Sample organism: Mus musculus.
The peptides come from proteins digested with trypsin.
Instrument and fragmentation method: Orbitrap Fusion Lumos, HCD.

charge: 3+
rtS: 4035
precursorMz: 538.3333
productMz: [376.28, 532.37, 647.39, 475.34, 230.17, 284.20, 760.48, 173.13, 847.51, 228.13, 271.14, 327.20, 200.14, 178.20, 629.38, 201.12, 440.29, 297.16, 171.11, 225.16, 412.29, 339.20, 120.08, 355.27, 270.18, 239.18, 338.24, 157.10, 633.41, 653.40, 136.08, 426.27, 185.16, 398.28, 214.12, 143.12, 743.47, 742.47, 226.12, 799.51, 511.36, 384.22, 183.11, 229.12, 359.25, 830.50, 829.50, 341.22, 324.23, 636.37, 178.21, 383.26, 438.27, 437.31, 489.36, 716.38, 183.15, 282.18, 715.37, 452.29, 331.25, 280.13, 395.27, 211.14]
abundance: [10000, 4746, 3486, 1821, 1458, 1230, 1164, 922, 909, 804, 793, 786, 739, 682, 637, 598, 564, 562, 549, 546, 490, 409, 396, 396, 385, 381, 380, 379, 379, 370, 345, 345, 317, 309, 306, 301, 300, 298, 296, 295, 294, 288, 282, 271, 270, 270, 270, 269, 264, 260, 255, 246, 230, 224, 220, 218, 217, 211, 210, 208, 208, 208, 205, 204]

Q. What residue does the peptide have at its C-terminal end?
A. Lysine (K)

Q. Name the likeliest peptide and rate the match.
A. LGLVGVNLSLDGVK[+229.1629] (99%)

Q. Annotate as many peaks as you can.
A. [(376.28, "y1"), (532.37, "y3"), (647.39, "y4"), (475.34, "y2"), (230.17, "tag ion"), (284.20, "b3"), (760.48, "y5"), (173.13, "internal LS-CO"), (847.51, "y6"), (228.13, "internal NL"), (271.14, "internal GVN"), (327.20, "internal VNL"), (200.14, "internal NL-CO"), (629.38, "y4-H2O"), (201.12, "internal LS"), (440.29, "b5"), (171.11, "b2"), (412.29, "a5"), (355.27, "a4"), (270.18, "internal GLV"), (157.10, "internal VG"), (653.40, "b7"), (214.12, "internal VN"), (143.12, "a2"), (742.47, "y5-H2O"), (384.22, "internal GVNL"), (183.11, "internal LS-H2O"), (229.12, "internal LD"), (359.25, "y1-NH3"), (830.50, "y6-H2O M+1"), (829.50, "y6-H2O"), (636.37, "b7-NH3"), (383.26, "b4")]

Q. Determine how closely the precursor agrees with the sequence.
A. Compared with the calculated m/z (538.3327), the error amounts to +1.1 ppm.